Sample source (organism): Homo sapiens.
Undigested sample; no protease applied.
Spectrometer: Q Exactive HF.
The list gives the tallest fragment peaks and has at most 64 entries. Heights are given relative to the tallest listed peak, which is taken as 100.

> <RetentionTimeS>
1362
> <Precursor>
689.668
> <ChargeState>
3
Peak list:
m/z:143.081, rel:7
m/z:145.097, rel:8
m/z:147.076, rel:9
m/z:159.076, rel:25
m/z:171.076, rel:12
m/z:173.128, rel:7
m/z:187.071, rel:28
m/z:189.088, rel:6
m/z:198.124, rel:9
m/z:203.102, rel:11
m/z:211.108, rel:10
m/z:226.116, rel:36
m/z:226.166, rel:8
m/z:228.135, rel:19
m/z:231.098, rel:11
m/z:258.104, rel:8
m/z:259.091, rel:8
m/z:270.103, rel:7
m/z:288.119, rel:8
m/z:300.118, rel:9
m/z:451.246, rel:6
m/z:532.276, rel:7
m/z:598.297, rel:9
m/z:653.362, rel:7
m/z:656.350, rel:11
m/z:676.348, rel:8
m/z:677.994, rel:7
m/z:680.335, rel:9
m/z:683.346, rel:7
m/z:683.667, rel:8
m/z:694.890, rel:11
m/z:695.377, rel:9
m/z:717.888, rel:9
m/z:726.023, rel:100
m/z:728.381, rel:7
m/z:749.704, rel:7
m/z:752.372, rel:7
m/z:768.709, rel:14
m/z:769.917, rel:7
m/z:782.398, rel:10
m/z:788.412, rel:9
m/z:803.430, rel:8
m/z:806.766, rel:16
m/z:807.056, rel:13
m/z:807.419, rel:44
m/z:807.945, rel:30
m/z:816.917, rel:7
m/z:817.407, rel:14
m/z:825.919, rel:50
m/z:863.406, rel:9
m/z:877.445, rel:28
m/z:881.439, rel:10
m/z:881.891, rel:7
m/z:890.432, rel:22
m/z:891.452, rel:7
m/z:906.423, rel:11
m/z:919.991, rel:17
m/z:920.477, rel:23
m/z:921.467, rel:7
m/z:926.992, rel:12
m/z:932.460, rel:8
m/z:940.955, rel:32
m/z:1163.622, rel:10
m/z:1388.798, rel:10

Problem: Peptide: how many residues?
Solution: Peptide length = 17 residues.

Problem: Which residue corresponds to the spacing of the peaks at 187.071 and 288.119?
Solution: Gap of 101.048 observed, consistent with residue mass 101.048 for threonine (T).

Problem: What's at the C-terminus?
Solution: Glutamate [E].

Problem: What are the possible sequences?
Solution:
1. GETESEEFEKLKQKQQE, firm, 99%

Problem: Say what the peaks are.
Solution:
* 159.08 = a2
* 187.07 = b2
* 258.10 = y2-H2O
* 259.09 = y2-NH3
* 270.10 = b3-H2O
* 288.12 = b3
* 532.28 = y4
* 653.36 = y10++
* 683.67 = parent-H2O+++
* 717.89 = y11++
* 782.40 = y12++
* 788.41 = y6
* 816.92 = y13-H2O++
* 817.41 = y13-NH3++
* 825.92 = y13++
* 881.44 = y14-H2O++
* 890.43 = y14++
* 932.46 = y15-NH3++
* 940.96 = y15++